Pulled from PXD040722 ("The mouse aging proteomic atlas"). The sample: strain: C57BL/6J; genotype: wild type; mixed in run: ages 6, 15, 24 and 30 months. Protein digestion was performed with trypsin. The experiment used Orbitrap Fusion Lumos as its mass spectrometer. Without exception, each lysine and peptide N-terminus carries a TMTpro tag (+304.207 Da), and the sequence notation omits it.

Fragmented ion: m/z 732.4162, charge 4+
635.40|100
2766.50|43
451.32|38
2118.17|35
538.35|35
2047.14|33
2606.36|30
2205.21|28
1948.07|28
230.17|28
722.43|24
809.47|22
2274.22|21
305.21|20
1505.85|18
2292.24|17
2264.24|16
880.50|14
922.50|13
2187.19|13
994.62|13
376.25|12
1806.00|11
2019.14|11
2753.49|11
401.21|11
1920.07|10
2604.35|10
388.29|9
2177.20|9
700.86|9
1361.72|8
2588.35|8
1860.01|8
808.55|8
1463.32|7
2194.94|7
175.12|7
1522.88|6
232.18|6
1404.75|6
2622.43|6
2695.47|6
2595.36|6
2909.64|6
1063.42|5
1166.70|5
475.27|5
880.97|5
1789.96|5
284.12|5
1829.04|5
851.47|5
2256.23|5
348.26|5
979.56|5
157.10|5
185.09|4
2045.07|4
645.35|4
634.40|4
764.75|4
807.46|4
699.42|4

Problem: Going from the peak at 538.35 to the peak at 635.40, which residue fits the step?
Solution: Spacing 97.05 -> proline (P), residue mass 97.05.

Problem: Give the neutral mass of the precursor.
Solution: In daltons, 2925.636, from (m/z − 1.00728) × 4.

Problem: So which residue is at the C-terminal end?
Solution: K (lysine).

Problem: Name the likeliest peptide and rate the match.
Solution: AKGEATAERPGEAAVASSPSK 99%

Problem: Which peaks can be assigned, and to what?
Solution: y1 (451.32); y2 (538.35); y3 (635.40); y4 (722.43); y5 (809.47); y6 (880.50); y12 (1404.75); y15(2+) (880.97); b1 (376.25); b2 (808.55); b4 (994.62); b6 (1166.70); b9 (1522.88); b12 (1806.00); b14 (1948.07); b15 (2047.14); b16 (2118.17); b17 (2205.21); b18 (2292.24); b18(3+) (764.75); y11-H2O(2+) (645.35); b9-NH3 (1505.85); b13-NH3 (1860.01); b17-H2O (2187.19); b18-H2O (2274.22); a1 (348.26); a14 (1920.07); a15 (2019.14); a17 (2177.20); a18 (2264.24); SP-CO internal (157.10); SP internal (185.09); PGE internal (284.12); whole tag (305.21)

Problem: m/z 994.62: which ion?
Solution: m/z 994.62 represents b4, namely the first 4 residues (AKGE), charge 1+.

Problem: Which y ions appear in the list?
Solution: y1, y2, y3, y4, y5, y6, y12 and y15.

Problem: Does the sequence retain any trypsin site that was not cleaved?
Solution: 1 missed: after K2.